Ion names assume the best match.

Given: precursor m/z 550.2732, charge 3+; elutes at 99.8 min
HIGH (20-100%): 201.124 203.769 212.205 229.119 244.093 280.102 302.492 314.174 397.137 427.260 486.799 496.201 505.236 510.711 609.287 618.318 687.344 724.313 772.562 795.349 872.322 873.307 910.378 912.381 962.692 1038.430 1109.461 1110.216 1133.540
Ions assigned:
- 397.137: y2
- 496.201: y3
- 609.287: y4
- 724.313: y5
- 795.349: y6
- 910.378: y7
- 1038.430: y8
- 1109.461: y9
- 314.174: b3
- 427.260: b4
- 510.711: y8-H2O++
- 201.124: internal DL-CO
- 229.119: internal DL
- 244.093: internal QD
Rank 1: VVDLLAQDADIVC(cys)R (probable)
Molecular formula: C68H117N19O24S2 | Calculated mass: 1647.7960 Da | Mass error: +1.1 ppm | Explained intensity: 57% | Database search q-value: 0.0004 | Organism: Homo sapiens | Neutral mass: 1647.798 Da

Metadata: Organism: Homo sapiens. Sample details: method: label-free LC-MS/MS, Q Exactive HF-X. Enzyme: trypsin. MS2 fragmentation method: HCD.